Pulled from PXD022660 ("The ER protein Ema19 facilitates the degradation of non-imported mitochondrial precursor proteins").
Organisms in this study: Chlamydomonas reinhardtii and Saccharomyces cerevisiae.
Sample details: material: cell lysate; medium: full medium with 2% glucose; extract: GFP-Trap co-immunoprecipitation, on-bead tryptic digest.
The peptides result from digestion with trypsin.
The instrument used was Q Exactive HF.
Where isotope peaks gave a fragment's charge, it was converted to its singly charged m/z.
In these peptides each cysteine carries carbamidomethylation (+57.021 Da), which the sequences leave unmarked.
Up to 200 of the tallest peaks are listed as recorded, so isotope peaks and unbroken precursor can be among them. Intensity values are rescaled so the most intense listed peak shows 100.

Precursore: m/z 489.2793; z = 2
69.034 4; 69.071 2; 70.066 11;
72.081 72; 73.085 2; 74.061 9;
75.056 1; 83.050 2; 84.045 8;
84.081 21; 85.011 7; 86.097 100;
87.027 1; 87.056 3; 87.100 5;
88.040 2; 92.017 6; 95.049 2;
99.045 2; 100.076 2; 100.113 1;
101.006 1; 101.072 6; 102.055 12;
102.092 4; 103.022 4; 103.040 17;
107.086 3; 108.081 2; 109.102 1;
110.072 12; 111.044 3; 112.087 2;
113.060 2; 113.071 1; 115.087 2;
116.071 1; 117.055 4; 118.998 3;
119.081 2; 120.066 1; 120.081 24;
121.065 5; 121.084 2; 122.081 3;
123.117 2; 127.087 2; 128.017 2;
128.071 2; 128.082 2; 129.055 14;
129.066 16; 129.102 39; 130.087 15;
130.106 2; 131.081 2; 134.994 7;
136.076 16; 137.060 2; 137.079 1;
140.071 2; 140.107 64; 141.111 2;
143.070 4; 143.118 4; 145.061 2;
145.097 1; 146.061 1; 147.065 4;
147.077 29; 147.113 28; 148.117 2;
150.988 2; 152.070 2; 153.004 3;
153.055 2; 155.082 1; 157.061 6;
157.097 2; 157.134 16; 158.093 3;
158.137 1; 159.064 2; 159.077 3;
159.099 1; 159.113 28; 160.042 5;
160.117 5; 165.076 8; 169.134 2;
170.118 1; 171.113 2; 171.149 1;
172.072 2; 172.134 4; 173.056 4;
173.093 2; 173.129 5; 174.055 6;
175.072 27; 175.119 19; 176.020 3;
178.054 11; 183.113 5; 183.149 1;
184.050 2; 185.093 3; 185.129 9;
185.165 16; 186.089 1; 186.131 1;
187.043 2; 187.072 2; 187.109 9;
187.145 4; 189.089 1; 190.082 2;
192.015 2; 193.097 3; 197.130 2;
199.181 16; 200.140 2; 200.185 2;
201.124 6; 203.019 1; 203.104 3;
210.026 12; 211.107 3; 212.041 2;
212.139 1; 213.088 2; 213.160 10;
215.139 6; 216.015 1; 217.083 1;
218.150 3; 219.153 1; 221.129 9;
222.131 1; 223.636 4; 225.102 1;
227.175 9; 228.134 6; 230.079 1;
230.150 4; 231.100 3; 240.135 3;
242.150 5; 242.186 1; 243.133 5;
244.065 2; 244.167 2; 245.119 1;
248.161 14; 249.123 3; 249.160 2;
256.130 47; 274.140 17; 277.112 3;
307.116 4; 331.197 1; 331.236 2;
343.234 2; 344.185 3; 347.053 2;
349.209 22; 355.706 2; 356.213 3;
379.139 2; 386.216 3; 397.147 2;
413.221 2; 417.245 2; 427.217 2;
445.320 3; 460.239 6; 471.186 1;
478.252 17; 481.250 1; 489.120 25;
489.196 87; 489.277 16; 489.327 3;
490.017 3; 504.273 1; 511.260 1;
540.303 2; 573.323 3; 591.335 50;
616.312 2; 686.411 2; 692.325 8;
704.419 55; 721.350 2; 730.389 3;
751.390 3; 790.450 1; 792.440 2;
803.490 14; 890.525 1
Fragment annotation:
147.113  y1
248.161  y2
349.209  y3
478.252  y4
591.335  y5
704.419  y6
803.490  y7
890.525  y8
175.072  b2
274.140  b3
129.102  y1-18
130.087  y1-17
230.150  y2-18
331.197  y3-18
460.239  y4-18
573.323  y5-18
686.411  y6-18
157.061  b2-18
256.130  b3-18
147.077  a2
489.277  precursor^2+
159.113  int SV-28
185.093  int TT-18
185.165  int VL-28
187.109  int SV
199.181  int LL-28
203.104  int TT
213.160  int VL
215.139  int LE-28
227.175  int LL
243.133  int LE
344.185  int LET
72.081  immonium V
74.061  immonium T
84.045  immonium E-18
84.081  immonium K-17
86.097  immonium L/I
102.055  immonium E
73.085  immonium V 13C
87.100  immonium L/I 13C
130.106  y1-18 13C
148.117  y1 13C
160.117  int SV-28 13C
200.185  int LL-28 13C
Best candidate: SSVLLETTK - 99%
Modifications: none; Formula: C42H76N10O16; Error: -0.0 ppm; Matched intensity: 52%